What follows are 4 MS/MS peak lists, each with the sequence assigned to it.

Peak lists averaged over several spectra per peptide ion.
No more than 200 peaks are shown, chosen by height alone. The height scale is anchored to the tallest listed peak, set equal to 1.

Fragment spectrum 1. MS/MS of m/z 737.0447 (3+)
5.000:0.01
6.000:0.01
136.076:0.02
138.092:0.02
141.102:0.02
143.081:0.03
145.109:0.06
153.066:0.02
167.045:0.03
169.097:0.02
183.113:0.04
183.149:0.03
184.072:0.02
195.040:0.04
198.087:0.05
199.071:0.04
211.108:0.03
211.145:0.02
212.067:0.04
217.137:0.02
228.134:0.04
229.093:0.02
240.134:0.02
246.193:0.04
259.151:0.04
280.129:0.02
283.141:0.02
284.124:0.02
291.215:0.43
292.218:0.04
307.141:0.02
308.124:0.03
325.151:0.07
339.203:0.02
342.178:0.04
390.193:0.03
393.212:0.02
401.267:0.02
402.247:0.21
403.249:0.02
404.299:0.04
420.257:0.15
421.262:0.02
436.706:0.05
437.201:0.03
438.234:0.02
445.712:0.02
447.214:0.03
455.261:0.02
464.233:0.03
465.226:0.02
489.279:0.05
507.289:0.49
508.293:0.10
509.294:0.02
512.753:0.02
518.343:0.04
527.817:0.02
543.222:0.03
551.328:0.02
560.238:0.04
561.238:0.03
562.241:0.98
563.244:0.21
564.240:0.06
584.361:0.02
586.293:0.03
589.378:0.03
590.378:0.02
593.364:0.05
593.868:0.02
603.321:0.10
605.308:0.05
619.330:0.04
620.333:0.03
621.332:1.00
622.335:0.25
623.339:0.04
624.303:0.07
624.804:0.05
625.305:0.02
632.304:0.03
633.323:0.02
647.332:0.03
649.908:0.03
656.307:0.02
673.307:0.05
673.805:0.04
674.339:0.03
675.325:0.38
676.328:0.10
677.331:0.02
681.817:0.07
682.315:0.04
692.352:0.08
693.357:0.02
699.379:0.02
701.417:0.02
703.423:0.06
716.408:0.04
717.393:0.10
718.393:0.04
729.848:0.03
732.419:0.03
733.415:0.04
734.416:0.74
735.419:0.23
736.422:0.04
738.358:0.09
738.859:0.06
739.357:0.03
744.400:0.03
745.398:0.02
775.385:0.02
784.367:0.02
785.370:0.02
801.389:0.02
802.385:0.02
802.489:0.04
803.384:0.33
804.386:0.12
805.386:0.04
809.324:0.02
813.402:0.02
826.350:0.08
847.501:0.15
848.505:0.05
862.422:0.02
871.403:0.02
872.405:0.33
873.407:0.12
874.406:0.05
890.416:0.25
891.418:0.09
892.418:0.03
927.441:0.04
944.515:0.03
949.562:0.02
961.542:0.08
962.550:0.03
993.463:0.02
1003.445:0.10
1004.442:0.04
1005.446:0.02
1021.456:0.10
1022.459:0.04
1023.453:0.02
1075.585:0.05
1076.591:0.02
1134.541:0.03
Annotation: 291.215 [y(1)], 420.257 [y(2)], 507.289 [y(3)], 621.332 [y(4)], 734.416 [y(5)], 847.501 [y(6)], 961.542 [y(7)], 1075.585 [y(8)], 259.151 [b(1)], 390.193 [b(2)], 447.214 [b(3)], 562.241 [b(4)], 675.325 [b(5)], 803.384 [b(6)], 890.416 [b(7)], 1021.456 [b(8)], 1134.541 [b(9)], 402.247 [y(2)-H2O], 489.279 [y(3)-H2O], 603.321 [y(4)-H2O], 716.408 [y(5)-H2O], 717.393 [y(5)-NH3], 944.515 [y(7)-NH3], 785.370 [b(6)-H2O], 872.405 [b(7)-H2O], 1003.445 [b(8)-H2O], 647.332 [a(5)], 775.385 [a(6)], 862.422 [a(7)], 993.463 [a(8)], 228.134 [internal-LN], 229.093 [internal-NN], 342.178 [internal-LNN], 455.261 [internal-LNNL], 145.109 [whole tag], 292.218 [y(1) isotope], 403.249 [y(2)-H2O isotope], 421.262 [y(2) isotope], 508.293 [y(3) isotope], 509.294 [y(3) 2nd isotope], 563.244 [b(4) isotope], 564.240 [b(4) 2nd isotope], 622.335 [y(4) isotope], 623.339 [y(4) 2nd isotope], 676.328 [b(5) isotope], 677.331 [b(5) 2nd isotope], 718.393 [y(5)-NH3 isotope], 735.419 [y(5) isotope], 736.422 [y(5) 2nd isotope], 804.386 [b(6) isotope], 805.386 [b(6) 2nd isotope], 848.505 [y(6) isotope], 873.407 [b(7)-H2O isotope], 874.406 [b(7)-H2O 2nd isotope], 891.418 [b(7) isotope], 892.418 [b(7) 2nd isotope], 962.550 [y(7) isotope], 1004.442 [b(8)-H2O isotope], 1005.446 [b(8)-H2O 2nd isotope], 1022.459 [b(8) isotope], 1023.453 [b(8) 2nd isotope], 1076.591 [y(8) isotope]
Possible identities: {"(+144.10)-NMGDLQSMLNNLLNSEK(+144.10)": "99%"}

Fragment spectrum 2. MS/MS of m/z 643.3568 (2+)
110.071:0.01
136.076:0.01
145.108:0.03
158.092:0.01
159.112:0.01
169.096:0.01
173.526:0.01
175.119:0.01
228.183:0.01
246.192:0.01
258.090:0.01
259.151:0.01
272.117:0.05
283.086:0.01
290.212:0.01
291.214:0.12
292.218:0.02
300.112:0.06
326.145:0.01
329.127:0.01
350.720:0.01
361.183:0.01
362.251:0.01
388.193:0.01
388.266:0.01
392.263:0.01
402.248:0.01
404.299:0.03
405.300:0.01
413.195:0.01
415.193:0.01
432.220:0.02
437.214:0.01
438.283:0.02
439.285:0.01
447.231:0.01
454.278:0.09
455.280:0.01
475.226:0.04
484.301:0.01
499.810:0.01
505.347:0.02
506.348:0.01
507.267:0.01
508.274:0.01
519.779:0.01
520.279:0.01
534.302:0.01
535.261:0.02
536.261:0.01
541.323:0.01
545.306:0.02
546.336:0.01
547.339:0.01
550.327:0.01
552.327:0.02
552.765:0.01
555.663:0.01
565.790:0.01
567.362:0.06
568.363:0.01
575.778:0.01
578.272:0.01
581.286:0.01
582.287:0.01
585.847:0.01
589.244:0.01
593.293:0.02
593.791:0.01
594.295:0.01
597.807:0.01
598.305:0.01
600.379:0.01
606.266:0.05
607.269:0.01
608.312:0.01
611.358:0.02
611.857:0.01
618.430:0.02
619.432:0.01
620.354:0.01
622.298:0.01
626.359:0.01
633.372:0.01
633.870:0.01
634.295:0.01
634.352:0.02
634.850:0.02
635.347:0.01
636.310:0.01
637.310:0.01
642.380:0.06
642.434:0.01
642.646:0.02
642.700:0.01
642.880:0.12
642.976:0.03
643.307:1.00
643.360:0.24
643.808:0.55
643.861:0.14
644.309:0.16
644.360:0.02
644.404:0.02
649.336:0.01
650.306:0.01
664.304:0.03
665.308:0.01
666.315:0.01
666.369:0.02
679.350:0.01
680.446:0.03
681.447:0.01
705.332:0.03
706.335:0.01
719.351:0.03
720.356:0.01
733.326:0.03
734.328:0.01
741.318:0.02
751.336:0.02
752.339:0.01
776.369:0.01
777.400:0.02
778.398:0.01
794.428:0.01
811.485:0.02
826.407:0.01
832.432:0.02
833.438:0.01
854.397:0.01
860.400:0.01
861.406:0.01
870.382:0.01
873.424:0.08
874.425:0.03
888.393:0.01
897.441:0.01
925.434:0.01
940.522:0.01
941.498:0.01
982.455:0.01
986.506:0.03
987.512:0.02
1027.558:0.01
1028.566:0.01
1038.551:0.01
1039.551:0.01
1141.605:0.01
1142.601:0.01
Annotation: 291.214 [y(1)], 454.278 [y(2)], 567.362 [y(3)], 680.446 [y(4)], 811.485 [y(5)], 940.522 [y(6)], 1027.558 [y(7)], 259.151 [b(1)], 475.226 [b(3)], 606.266 [b(4)], 719.351 [b(5)], 832.432 [b(6)], 589.244 [b(4)-NH3], 447.231 [a(3)], 578.272 [a(4)], 634.352 [precursor-H2O++], 643.360 [precursor++], 136.076 [immonium Y], 145.108 [whole tag], 292.218 [y(1) isotope], 455.280 [y(2) isotope], 568.363 [y(3) isotope], 607.269 [b(4) isotope], 634.850 [precursor-H2O++ isotope], 635.347 [precursor-H2O++ 2nd isotope], 643.861 [precursor++ isotope], 644.360 [precursor++ 2nd isotope], 681.447 [y(4) isotope], 720.356 [b(5) isotope], 833.438 [b(6) isotope], 1028.566 [y(7) isotope]
Possible identities: {"(+144.10)-NSEMLLYK(+144.10)": "99%"}

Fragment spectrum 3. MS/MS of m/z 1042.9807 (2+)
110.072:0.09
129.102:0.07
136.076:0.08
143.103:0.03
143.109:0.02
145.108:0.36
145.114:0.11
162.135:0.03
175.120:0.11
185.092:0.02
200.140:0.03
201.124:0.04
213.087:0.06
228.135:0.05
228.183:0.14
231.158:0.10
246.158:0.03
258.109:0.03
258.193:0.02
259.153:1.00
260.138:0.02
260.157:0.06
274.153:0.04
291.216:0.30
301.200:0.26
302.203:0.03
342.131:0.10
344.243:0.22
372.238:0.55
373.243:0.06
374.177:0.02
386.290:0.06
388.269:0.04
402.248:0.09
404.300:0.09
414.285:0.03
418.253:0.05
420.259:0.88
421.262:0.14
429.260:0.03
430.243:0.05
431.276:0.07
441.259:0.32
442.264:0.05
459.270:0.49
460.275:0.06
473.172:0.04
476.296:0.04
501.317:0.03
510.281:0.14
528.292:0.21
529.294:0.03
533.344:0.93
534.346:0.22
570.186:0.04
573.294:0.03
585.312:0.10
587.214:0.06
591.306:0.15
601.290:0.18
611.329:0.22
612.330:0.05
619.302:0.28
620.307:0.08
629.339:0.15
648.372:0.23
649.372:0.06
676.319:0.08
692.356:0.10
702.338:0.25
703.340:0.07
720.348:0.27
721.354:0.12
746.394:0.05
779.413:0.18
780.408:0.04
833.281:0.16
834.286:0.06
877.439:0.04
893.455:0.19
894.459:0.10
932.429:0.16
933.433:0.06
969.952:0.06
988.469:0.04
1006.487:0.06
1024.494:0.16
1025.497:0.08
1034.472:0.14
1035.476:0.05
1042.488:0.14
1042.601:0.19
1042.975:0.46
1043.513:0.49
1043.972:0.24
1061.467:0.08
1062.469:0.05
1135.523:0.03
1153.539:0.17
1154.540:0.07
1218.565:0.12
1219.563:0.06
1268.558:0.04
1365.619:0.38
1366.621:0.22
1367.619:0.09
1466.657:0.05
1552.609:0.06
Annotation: 420.259 [y(2)], 533.344 [y(3)], 648.372 [y(4)], 779.413 [y(5)], 893.455 [y(6)], 1024.494 [y(7)], 1153.539 [y(8)], 1268.558 [y(9)], 1365.619 [y(10)], 1466.657 [y(11)], 259.153 [b(1)], 372.238 [b(2)], 459.270 [b(3)], 619.302 [b(4)], 720.348 [b(5)], 932.429 [b(7)], 1061.467 [b(8)], 402.248 [y(2)-H2O], 1006.487 [y(7)-H2O], 1135.523 [y(8)-H2O], 441.259 [b(3)-H2O], 601.290 [b(4)-H2O], 702.338 [b(5)-H2O], 231.158 [a(1)], 344.243 [a(2)], 431.276 [a(3)], 591.306 [a(4)], 692.356 [a(5)], 1034.472 [precursor-NH3++], 1042.975 [precursor++], 185.092 [internal-PD-CO], 201.124 [internal-IS], 213.087 [internal-PD], 342.131 [internal-PDE], 386.290 [internal-IK(+144.10)], 473.172 [internal-PDEM], 501.317 [internal-DIK(+144.10)], 587.214 [internal-PDEMN], 145.108 [whole tag], 260.157 [b(1) isotope], 373.243 [b(2) isotope], 421.262 [y(2) isotope], 442.264 [b(3)-H2O isotope], 460.275 [b(3) isotope], 534.346 [y(3) isotope], 620.307 [b(4) isotope], 649.372 [y(4) isotope], 703.340 [b(5)-H2O isotope], 721.354 [b(5) isotope], 780.408 [y(5) isotope], 894.459 [y(6) isotope], 933.433 [b(7) isotope], 1025.497 [y(7) isotope], 1062.469 [b(8) isotope], 1154.540 [y(8) isotope], 1366.621 [y(10) isotope], 1367.619 [y(10) 2nd isotope]
Possible identities: {"(+144.10)-NISC(+57.02)TPDEMNMDIK(+144.10)E": "99%"}

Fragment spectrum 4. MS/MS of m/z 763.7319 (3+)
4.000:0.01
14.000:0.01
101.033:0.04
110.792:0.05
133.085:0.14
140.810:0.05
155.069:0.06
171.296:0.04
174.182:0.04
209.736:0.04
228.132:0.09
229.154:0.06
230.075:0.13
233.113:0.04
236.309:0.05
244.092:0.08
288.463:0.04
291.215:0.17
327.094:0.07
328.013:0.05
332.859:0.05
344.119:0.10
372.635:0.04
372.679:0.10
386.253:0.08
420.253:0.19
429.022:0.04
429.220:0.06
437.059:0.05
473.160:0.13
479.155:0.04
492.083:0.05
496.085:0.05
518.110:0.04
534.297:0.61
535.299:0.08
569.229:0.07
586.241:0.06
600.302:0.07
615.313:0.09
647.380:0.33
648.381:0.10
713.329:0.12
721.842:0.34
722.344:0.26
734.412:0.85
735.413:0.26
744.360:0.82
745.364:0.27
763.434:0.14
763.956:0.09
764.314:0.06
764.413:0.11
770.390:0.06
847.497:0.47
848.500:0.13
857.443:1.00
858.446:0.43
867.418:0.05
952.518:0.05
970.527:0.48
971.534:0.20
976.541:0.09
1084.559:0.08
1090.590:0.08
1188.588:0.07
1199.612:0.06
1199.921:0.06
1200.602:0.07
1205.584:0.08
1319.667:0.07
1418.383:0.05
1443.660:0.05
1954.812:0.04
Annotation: 291.215 [y(1)], 420.253 [y(2)], 534.297 [y(3)], 647.380 [y(4)], 734.412 [y(5)], 847.497 [y(6)], 976.541 [y(7)], 1090.590 [y(8)], 1205.584 [y(9)], 1319.667 [y(10)], 386.253 [b(2)], 615.313 [b(4)], 744.360 [b(5)], 857.443 [b(6)], 970.527 [b(7)], 1084.559 [b(8)], 1199.612 [b(9)], 1188.588 [y(9)-NH3], 952.518 [b(7)-H2O], 228.132 [internal-IN], 230.075 [internal-DN], 244.092 [internal-NE], 344.119 [internal-NDN], 473.160 [internal-NDNE], 535.299 [y(3) isotope], 648.381 [y(4) isotope], 735.413 [y(5) isotope], 745.364 [b(5) isotope], 848.500 [y(6) isotope], 858.446 [b(6) isotope], 971.534 [b(7) isotope], 1200.602 [b(9) isotope]
Possible identities: {"(+144.10)-QIDNELINDNELSINEK(+144.10)": "99%"}

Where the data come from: Organism(s): Plasmodium falciparum. Fragmentation: HCD.